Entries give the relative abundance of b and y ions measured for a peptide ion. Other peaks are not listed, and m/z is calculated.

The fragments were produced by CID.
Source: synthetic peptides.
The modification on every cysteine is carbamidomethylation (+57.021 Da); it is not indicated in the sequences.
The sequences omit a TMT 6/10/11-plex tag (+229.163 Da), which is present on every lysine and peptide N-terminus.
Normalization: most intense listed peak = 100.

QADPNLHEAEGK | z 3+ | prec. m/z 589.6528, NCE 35
(358.2288,1) b1;
(376.2757,4) y1;
(429.2659,1) b2;
(433.2972,21) y2;
(450.2429,14) y6^2;
(503.2694,20) b7^2;
(506.7849,3) y7^2;
(544.2928,76) b3;
(562.3398,16) y3;
(563.8063,8) y8^2;
(567.7907,42) b8^2;
(603.3093,22) b9^2;
(612.3327,100) y9^2;
(633.3769,32) y4;
(667.8306,19) b10^2;
(696.3412,2) b11^2;
(705.3647,2) y11^2;
(755.3885,7) b5;
(762.4195,22) y5;
(868.4726,19) b6;
(899.4784,5) y6

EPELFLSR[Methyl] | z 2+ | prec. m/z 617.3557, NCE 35
(189.1346,4) y1;
(359.2128,49) b1;
(389.2507,1) y3;
(438.2529,1) y7^2;
(456.2656,1) b2;
(536.3191,3) y4;
(585.3082,19) b3;
(649.4032,20) y5;
(698.3922,14) b4;
(778.4457,1) y6;
(845.4606,22) b5;
(875.4985,100) y7;
(958.5447,16) b6;
(1045.5768,16) b7

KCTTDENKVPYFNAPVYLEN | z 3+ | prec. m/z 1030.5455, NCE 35
(532.7942,11) b5^2;
(538.2507,2) y4;
(587.4281,1) b1;
(597.3155,2) b6^2;
(734.3719,9) y6;
(805.4091,3) y7;
(832.9659,24) b8^2;
(882.5001,76) b9^2;
(919.4520,1) y8;
(931.0265,2) b10^2;
(1012.5581,13) b11^2;
(1013.5278,4) y15^2;
(1064.5811,6) b5;
(1066.5204,2) y9;
(1086.0923,18) b12^2;
(1143.1138,37) b13^2;
(1178.6323,100) b14^2;
(1193.6237,1) b6;
(1227.1587,3) b15^2;
(1276.6930,41) b16^2;
(1326.6365,11) y11;
(1358.2246,23) b17^2;
(1414.7666,10) b18^2;
(1425.7048,1) y12;
(1763.9929,3) b9

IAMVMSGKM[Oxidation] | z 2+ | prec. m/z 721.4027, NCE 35
(343.2543,44) b1;
(414.2914,41) b2;
(523.3112,3) y2;
(545.3318,55) b3;
(580.3326,21) y3;
(638.8797,100) b8^2;
(644.4003,73) b4;
(667.3646,46) y4;
(775.4408,38) b5;
(798.4051,46) y5;
(862.4728,24) b6;
(897.4735,35) y6;
(919.4943,7) b7;
(1028.5140,26) y7;
(1099.5511,53) y8;
(1276.7522,1) b8

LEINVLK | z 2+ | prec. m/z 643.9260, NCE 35
(343.2543,36) b1;
(376.2757,61) y1;
(472.2969,100) b2;
(489.3598,70) y2;
(585.3809,42) b3;
(588.4282,25) y3;
(699.4238,49) b4;
(702.4711,67) y4;
(798.4922,64) b5;
(815.5552,70) y5;
(911.5764,44) b6;
(944.5978,70) y6

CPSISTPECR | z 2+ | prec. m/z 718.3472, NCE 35
(335.1496,30) y2;
(390.2009,45) b1;
(523.7504,1) y9^2;
(561.2449,13) y4;
(574.2856,6) b3;
(662.2927,7) y5;
(687.3697,70) b4;
(749.3246,14) y6;
(774.4017,13) b5;
(862.4088,5) y7;
(875.4494,26) b6;
(949.4407,4) y8;
(1046.4935,100) y9;
(1101.5448,36) b8;
(1261.5754,7) b9

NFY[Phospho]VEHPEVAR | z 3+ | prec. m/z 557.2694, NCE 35
(175.1190,3) y1;
(246.1561,1) y2;
(286.1635,11) y5^2;
(344.2131,2) b1;
(345.2245,16) y3;
(354.6930,13) y6^2;
(419.2143,1) y7^2;
(468.7485,1) y8^2;
(474.2671,6) y4;
(491.2816,6) b2;
(550.2442,27) b6^2;
(571.3198,100) y5;
(598.7706,1) b7^2;
(663.7975,10) y10^2;
(708.3787,9) y6;
(712.8261,8) b9^2;
(734.3112,8) b3;
(748.3447,11) b10^2;
(833.3796,12) b4;
(837.4213,3) y7;
(936.4897,1) y8;
(962.4222,36) b5;
(1099.4811,4) b6

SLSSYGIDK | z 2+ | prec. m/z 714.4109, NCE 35
(317.2022,16) b1;
(331.2077,2) y4^2;
(376.2757,100) y1;
(430.2863,16) b2;
(491.3027,18) y2;
(499.7714,2) y7^2;
(517.3184,19) b3;
(604.3867,23) y3;
(661.4082,98) y4;
(767.4137,16) b5;
(824.4716,28) y5;
(911.5035,17) y6;
(937.5192,14) b7;
(998.5356,27) y7;
(1052.5461,90) b8;
(1111.6196,12) y8

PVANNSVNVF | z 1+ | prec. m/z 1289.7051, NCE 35
(426.2914,7) b2;
(497.3285,8) b3;
(611.3714,10) b4;
(725.4144,16) b5;
(812.4464,27) b6;
(911.5148,33) b7;
(1025.5577,77) b8;
(1124.6261,100) b9

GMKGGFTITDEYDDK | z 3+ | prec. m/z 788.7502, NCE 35
(376.2757,30) y1;
(388.2487,1) b3^2;
(416.7594,1) b4^2;
(445.2701,3) b5^2;
(491.3027,20) y2;
(518.8043,9) b6^2;
(569.3282,34) b7^2;
(606.3297,12) y3;
(625.8702,17) b8^2;
(676.3940,16) b9^2;
(733.9075,100) b10^2;
(738.3588,19) y10^2;
(766.8695,32) y11^2;
(769.3929,17) y4;
(775.4901,4) b3;
(798.4288,18) b11^2;
(832.5115,1) b4;
(879.9604,8) b12^2;
(889.5330,2) b5;
(898.4355,21) y5;
(937.4739,43) b13^2;
(974.0092,3) y13^2;
(994.9874,45) b14^2;
(1013.4625,14) y6;
(1036.6014,3) b6;
(1039.5294,2) y14^2;
(1114.5101,17) y7;
(1137.6490,2) b7;
(1227.5942,4) y8;
(1250.7332,2) b8;
(1328.6420,3) y9;
(1466.8077,1) b10

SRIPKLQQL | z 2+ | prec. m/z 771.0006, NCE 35
(317.2022,4) b1;
(429.7841,1) y5^2;
(473.3033,33) b2;
(520.8527,30) b5^2;
(577.3947,27) b6^2;
(586.3874,19) b3;
(612.9031,5) y8^2;
(641.4240,86) b7^2;
(683.4402,30) b4;
(705.4533,100) b8^2;
(858.5610,5) y5;
(955.6138,73) y6;
(1040.6981,5) b5;
(1068.6979,30) y7;
(1153.7821,10) b6;
(1224.7990,5) y8;
(1281.8407,11) b7

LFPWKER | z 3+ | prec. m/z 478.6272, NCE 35
(175.1190,15) y1;
(304.1616,1) y2;
(343.2543,11) b1;
(424.2530,1) y4^2;
(490.3227,22) b2;
(546.3136,11) y6^2;
(565.8600,41) b5^2;
(630.3813,100) b6^2;
(661.4194,1) y3;
(773.4548,1) b4;
(944.5515,2) y5

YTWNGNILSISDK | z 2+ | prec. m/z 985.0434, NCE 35
(376.2757,100) y1;
(393.2336,26) b1;
(491.3027,12) y2;
(494.2812,27) b2;
(578.3347,53) y3;
(680.3605,17) b3;
(691.4188,23) y4;
(778.4508,69) y5;
(794.4034,35) b4;
(851.4249,13) b5;
(891.5349,63) y6;
(965.4678,41) b6;
(1004.6190,16) y7;
(1078.5519,55) b7;
(1118.6619,11) y8;
(1175.6833,38) y9;
(1191.6360,52) b8;
(1278.6680,24) b9;
(1289.7262,31) y10;
(1391.7521,13) b10;
(1475.8055,20) y11;
(1478.7841,9) b11;
(1576.8533,39) y12;
(1593.8110,71) b12